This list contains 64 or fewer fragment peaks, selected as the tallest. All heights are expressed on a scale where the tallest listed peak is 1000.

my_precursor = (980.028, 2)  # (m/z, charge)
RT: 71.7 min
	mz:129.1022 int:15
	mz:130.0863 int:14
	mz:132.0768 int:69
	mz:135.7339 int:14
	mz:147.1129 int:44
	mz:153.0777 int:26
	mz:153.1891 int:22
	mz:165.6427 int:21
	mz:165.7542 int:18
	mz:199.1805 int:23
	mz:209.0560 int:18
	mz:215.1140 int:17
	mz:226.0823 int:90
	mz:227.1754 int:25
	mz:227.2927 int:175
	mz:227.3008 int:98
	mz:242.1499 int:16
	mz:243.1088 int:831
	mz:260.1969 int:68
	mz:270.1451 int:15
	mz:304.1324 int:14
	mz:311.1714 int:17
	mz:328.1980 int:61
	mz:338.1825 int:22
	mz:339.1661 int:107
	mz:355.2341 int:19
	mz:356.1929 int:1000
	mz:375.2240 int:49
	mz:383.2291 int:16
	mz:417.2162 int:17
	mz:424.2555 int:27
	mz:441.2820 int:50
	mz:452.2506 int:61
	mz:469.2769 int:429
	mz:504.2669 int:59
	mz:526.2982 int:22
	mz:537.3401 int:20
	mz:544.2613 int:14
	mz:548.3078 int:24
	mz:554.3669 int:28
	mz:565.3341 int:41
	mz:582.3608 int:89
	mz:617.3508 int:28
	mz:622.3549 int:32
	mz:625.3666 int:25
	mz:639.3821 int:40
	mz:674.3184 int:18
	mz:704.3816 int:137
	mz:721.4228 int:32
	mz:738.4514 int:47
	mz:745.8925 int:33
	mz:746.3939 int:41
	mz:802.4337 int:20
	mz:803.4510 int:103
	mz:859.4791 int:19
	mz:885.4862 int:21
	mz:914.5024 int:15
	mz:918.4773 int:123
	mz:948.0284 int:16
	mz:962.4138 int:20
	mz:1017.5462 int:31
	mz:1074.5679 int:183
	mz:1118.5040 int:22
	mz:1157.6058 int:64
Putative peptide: NQLILGVM[Oxidation]GVDVSLEDIK
Conf.: firm
Other candidates: none found
Modified residues: oxidation on M8
Calculated monoisotopic mass: 1958.0394 Da
Matched intensity: 85%
Cleavages seen: 16 of 17
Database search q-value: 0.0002
Protein's organism: Homo sapiens
Precursor neutral mass: 1958.041 Da
Order not fixed by the main ion series: N1-Q2
Peaks accounted for:
y1 147.1129
y2 260.1969
y3 375.2240
y4 504.2669
y5 617.3508
y6 704.3816
y7 803.4510
y8 918.4773
y9 1017.5462
y10 1074.5679
y14^2+ 745.8925
y15^2+ 802.4337
b2 243.1088
b3 356.1929
b4 469.2769
b5 582.3608
b6 639.3821
b7 738.4514
b8 885.4862
y1-H2O 129.1022
y1-NH3 130.0863
y11-CH4SO 1157.6058
b2-NH3 226.0823
b3-H2O 338.1825
b3-NH3 339.1661
b4-NH3 452.2506
b5-NH3 565.3341
b6-NH3 622.3549
b7-NH3 721.4228
a2 215.1140
a3 328.1980
a4 441.2820
a5 554.3669
precursor-CH4SO^2+ 948.0284
internal LI-CO 199.1805
internal LI 227.1754
internal QL 242.1499
internal GVM[Oxidation] 304.1324
internal QLI 355.2341
internal LGVM[Oxidation] 417.2162
y14^2+ isotope 746.3939

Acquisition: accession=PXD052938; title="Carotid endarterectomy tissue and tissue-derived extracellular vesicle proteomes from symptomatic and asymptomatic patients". The specimen is from Homo sapiens. Digestion protease: trypsin. MS2 spectra: HCD, acquired on Orbitrap Exploris 480.